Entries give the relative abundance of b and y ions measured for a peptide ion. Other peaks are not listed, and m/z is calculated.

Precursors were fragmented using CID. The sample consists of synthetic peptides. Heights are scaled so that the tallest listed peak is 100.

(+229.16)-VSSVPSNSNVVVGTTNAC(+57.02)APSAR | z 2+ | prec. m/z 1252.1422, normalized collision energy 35
[1901.913, 100] [y19];
[1105.505, 55] [y11];
[602.371, 35] [b4];
[1204.574, 31] [y12];
[1303.642, 31] [y13];
[1200.642, 24] [b10];
[1299.711, 22] [b11];
[1398.779, 20] [b12];
[503.303, 14] [b3];
[1101.574, 12] [b9];
[1603.786, 8] [y16];
[846.389, 7] [y8];
[947.436, 7] [y9];
[900.499, 6] [b7];
[1048.484, 6] [y10];
[1516.754, 6] [y15];
[1717.829, 6] [y17];
[416.271, 5] [b2];
[951.460, 5] [y19 2+];
[1402.711, 5] [y14];
[1455.800, 5] [b13];
[1657.896, 5] [b15];
[430.241, 4] [y4];
[1556.848, 4] [b14];
[661.309, 3] [y6];
[987.531, 3] [b8];
[732.346, 2] [y7];
[1771.939, 2] [b16];
[1804.861, 2] [y18];
[501.278, 1] [y5];
[758.880, 1] [y15 2+];
[1088.027, 1] [y22 2+];
[1842.976, 1] [b17]

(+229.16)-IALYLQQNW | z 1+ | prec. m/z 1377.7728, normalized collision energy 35
[1173.683, 100] [b8];
[1059.640, 91] [b7];
[931.581, 85] [b6];
[803.523, 77] [b5];
[690.439, 75] [b4];
[527.375, 40] [b3];
[414.291, 14] [b2];
[1035.526, 4] [y8];
[688.341, 2] [y5];
[851.405, 2] [y6];
[964.489, 2] [y7];
[575.257, 1] [y4]

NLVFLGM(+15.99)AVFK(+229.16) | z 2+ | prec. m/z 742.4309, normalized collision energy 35
[897.507, 100] [y6];
[1010.591, 97] [y7];
[523.344, 77] [y2];
[474.271, 76] [b4];
[376.276, 44] [y1];
[961.518, 41] [b9];
[622.413, 31] [y3];
[1157.659, 27] [y8];
[579.333, 23] [y8 2+];
[587.355, 23] [b5];
[628.867, 23] [y9 2+];
[1108.586, 22] [b10];
[327.203, 17] [b3];
[862.449, 17] [b8];
[693.450, 15] [y4];
[840.485, 13] [y5];
[791.412, 8] [b7];
[644.377, 5] [b6];
[505.799, 4] [y7 2+];
[228.134, 3] [b2];
[685.409, 3] [y10 2+];
[1256.727, 3] [y9]

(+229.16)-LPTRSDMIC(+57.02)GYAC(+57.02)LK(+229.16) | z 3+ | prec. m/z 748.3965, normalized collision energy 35
[950.968, 100] [y14 2+];
[450.261, 52] [b6 2+];
[720.428, 33] [y4];
[649.390, 31] [y3];
[797.900, 24] [b12 2+];
[762.381, 23] [b11 2+];
[376.276, 19] [y1];
[1344.668, 17] [y9];
[343.254, 16] [b1];
[489.360, 16] [y2];
[680.849, 16] [b10 2+];
[940.512, 16] [y6];
[652.339, 15] [b9 2+];
[877.915, 15] [b13 2+];
[1100.543, 13] [y7];
[883.491, 11] [y5];
[572.323, 9] [b8 2+];
[607.317, 7] [y8 2+];
[934.457, 7] [b14 2+];
[899.515, 6] [b6];
[515.781, 5] [b7 2+];
[730.351, 5] [y10 2+];
[1143.639, 4] [b8];
[1213.627, 4] [y8];
[392.748, 3] [b5 2+];
[541.355, 3] [b3];
[672.837, 3] [y9 2+];
[697.456, 3] [b4];
[1030.555, 3] [b7];
[349.232, 2] [b4 2+];
[784.488, 2] [b5];
[902.441, 2] [y13 2+];
[1360.691, 2] [b10];
[1594.792, 2] [b12];
[325.199, 1] [y3 2+];
[360.717, 1] [y4 2+];
[773.867, 1] [y11 2+];
[851.917, 1] [y12 2+];
[1523.755, 1] [b11]

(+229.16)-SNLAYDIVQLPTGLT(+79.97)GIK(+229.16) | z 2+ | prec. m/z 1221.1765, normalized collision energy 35
[1346.752, 100] [b10];
[893.457, 59] [b6];
[1105.609, 45] [b8];
[1095.601, 42] [y8];
[1233.668, 39] [b9];
[1006.541, 37] [b7];
[998.548, 29] [y7];
[546.381, 27] [y3];
[615.366, 17] [b4];
[376.276, 15] [y1];
[1548.896, 13] [y12];
[778.430, 12] [b5];
[897.501, 8] [y6];
[1063.079, 8] [y17 2+];
[544.329, 7] [b3];
[1435.812, 6] [y11];
[1714.958, 6] [b14];
[668.876, 5] [y10 2+];
[431.245, 4] [b2];
[1544.852, 4] [b12];
[1663.923, 4] [y13];
[604.846, 3] [y9 2+];
[727.395, 3] [y4];
[774.952, 3] [y12 2+];
[1208.685, 3] [y9];
[1898.024, 3] [y15];
[489.360, 2] [y2];
[718.410, 2] [y11 2+];
[832.465, 2] [y13 2+];
[840.479, 2] [y5];
[949.516, 2] [y15 2+];
[1601.874, 2] [b13];
[1826.987, 2] [y14];
[1895.972, 1] [b15];
[1952.993, 1] [b16]

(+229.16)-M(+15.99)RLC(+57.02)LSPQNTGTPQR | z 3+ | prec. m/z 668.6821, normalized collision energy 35
[499.754, 100] [y9 2+];
[802.908, 90] [b12 2+];
[998.501, 73] [y9];
[616.328, 67] [b8 2+];
[558.299, 60] [y5];
[659.347, 57] [y6];
[915.464, 57] [b14 2+];
[773.390, 50] [y7];
[503.772, 43] [b6 2+];
[400.230, 30] [y3];
[1006.538, 30] [b6];
[723.873, 27] [b10 2+];
[814.420, 27] [y14 2+];
[501.278, 23] [y4];
[646.391, 23] [b3];
[543.270, 20] [y10 2+];
[599.812, 20] [y11 2+];
[752.384, 20] [b11 2+];
[901.449, 17] [y8];
[460.256, 13] [b5 2+];
[1085.533, 13] [y10];
[806.421, 10] [b4];
[267.157, 7] [b2 2+];
[377.206, 7] [b1];
[403.714, 7] [b4 2+];
[451.228, 7] [y8 2+];
[552.299, 7] [b7 2+];
[919.505, 7] [b5];
[1198.617, 7] [y11];
[323.699, 3] [b3 2+];
[679.828, 3] [y12 2+];
[1358.648, 3] [y12]

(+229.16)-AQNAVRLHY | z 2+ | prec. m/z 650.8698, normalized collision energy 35
[560.333, 100] [b8 2+];
[435.261, 14] [b6 2+];
[500.770, 10] [y8 2+];
[614.346, 9] [b4];
[1000.532, 8] [y8];
[491.803, 7] [b7 2+];
[543.309, 7] [b3];
[713.414, 7] [b5];
[869.515, 7] [b6];
[301.207, 6] [b1];
[319.140, 6] [y2];
[982.600, 6] [b7];
[588.325, 5] [y4];
[758.431, 5] [y6];
[872.474, 5] [y7];
[429.266, 4] [b2];
[432.224, 4] [y3];
[687.394, 3] [y5]